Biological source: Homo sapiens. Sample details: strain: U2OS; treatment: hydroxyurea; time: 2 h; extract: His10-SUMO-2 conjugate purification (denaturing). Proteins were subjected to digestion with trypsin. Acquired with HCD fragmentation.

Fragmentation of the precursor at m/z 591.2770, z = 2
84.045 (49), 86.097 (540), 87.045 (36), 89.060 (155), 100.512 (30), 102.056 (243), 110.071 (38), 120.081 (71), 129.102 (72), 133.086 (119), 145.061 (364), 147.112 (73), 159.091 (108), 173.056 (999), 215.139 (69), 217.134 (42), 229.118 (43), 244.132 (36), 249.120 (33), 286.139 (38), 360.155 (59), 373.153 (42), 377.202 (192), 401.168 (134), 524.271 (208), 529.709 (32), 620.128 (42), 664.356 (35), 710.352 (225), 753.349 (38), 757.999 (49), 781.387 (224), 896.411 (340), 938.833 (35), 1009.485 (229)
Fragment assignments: b1 at 173.056, immonium L/I at 86.097, a1 at 145.061, y7 at 896.411, immonium E at 102.056, y8 at 1009.485, y5 at 710.352, y6 at 781.387, y4 at 524.271, y3 at 377.202, b3 at 401.168, immonium W at 159.091, y1 at 147.112, y1-H2O at 129.102, immonium F at 120.081, immonium E-H2O at 84.045, int(ID) at 229.118, int(DAW) at 373.153, b2 at 286.139
Candidates, best first:
* [Carbamyl]-EIDAWFTEK: confident
Chemical formula: C54H76N12O18; Calculated monoisotopic mass: 1180.5401 Da; Error: -0.5 ppm; Share of listed intensity explained: 83%; Bond coverage: 7 of 8; Protein's organism: Homo sapiens; Precursor neutral mass: 1180.539 Da; Order taken from the database: T7-E8